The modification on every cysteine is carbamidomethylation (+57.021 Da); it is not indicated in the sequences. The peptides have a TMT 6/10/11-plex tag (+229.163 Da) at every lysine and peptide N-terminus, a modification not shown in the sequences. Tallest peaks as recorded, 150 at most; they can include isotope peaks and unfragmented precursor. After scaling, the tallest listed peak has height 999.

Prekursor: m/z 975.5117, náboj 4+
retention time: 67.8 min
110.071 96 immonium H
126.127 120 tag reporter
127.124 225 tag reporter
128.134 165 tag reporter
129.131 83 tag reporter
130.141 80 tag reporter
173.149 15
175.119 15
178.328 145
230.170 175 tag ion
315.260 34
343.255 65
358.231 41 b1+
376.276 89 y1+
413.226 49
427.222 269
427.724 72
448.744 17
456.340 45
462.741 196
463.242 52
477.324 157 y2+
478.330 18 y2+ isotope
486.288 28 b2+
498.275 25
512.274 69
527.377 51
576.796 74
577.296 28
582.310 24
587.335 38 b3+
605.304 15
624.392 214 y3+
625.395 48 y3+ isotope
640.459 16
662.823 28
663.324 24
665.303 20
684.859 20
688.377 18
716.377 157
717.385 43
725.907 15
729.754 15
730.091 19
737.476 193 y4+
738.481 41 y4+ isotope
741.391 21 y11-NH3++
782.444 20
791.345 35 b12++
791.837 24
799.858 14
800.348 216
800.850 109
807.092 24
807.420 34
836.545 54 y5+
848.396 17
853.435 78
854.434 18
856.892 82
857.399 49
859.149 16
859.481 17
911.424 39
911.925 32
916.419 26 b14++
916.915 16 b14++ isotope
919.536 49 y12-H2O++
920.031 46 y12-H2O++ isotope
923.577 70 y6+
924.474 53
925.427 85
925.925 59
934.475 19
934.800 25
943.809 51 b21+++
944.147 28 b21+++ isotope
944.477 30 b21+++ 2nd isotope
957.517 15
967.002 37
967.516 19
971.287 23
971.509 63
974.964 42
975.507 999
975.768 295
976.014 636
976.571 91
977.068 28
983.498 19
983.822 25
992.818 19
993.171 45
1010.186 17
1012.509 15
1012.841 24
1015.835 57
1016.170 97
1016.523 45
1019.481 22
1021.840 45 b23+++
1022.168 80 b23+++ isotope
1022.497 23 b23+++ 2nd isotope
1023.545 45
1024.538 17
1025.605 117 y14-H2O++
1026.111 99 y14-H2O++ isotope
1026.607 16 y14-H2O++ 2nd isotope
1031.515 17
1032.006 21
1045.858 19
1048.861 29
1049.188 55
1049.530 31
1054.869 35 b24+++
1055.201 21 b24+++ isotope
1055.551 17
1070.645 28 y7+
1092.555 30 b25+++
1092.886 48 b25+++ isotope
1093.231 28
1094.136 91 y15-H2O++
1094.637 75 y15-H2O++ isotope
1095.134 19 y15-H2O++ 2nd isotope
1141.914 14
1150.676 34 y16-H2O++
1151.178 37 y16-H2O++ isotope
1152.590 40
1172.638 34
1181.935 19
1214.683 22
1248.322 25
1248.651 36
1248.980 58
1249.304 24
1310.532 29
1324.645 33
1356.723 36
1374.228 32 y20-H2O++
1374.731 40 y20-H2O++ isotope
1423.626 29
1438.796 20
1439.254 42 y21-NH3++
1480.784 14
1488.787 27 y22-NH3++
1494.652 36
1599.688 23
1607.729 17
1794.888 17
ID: QQTQ[Ammonia-loss]HAVEGDCDIHVLKQDGQFSVLFTK (0.35); alternatively QQTQHAVEGDCDIHVLKQ[Ammonia-loss]DGQFSVLFTK (0.10); alternatively QQTQHAVEGDCDIHVLKQDGQ[Ammonia-loss]FSVLFTK (0.10)
Same sequence; the site is what is uncertain.
Precursor neutral mass: 3898.018 Da

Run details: The material is from Homo sapiens. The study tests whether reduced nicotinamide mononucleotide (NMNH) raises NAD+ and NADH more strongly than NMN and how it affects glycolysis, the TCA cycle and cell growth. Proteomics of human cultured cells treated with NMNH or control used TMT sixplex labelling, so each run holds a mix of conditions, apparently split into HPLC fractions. Experimental condition: material: cultured cells. Proteins were digested with trypsin. Fragment spectra were generated by HCD and measured on Orbitrap Fusion Lumos.